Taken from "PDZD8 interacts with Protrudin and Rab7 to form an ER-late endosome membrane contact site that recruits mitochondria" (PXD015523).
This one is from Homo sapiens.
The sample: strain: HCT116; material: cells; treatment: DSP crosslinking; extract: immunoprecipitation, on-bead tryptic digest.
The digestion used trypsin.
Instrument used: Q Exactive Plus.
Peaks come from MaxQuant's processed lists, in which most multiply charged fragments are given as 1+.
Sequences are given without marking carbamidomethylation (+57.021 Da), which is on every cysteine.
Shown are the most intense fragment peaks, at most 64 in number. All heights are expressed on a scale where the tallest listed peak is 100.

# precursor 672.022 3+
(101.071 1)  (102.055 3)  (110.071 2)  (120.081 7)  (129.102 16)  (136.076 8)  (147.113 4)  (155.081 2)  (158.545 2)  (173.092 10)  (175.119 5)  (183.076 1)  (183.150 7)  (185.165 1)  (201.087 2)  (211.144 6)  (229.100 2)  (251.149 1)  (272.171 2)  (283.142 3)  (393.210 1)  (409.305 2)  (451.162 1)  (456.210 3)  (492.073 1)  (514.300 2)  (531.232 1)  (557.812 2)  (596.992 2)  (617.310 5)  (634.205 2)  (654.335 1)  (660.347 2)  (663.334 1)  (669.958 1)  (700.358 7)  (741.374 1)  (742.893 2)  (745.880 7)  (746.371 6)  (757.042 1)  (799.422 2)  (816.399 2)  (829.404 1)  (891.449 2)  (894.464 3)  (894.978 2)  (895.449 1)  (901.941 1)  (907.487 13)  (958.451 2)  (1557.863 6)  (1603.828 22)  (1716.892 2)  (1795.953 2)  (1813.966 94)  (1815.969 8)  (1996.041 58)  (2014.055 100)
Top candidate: EAPILKEFKEEGEEIPR - 99%
Mods: none
Formula: C90H144N22O30
Matched intensity: 66%
Backbone bonds with an ion: 11 of 16
From protein: Apoptotic chromatin condensation inducer in the nucleus (ACIN1, Q9UKV3)
Residues whose order the peaks leave open: E1-A2, K6-E7, F8-K9, G12-E13, E14-I15
Annotation:
102.055 a1
120.081 imm. F
173.092 a2
175.119 y1
183.076 b2-H2O
183.150 int. PI-CO
201.087 b2
211.144 int. PI
272.171 y2
393.210 b4-H2O
514.300 y4
617.310 y10^2
700.358 y6
745.880 y12^2
829.404 y7
907.487 y15^2
958.451 y8
1603.828 y13
1716.892 y14
1795.953 y15-H2O
1813.966 y15
2014.055 precursor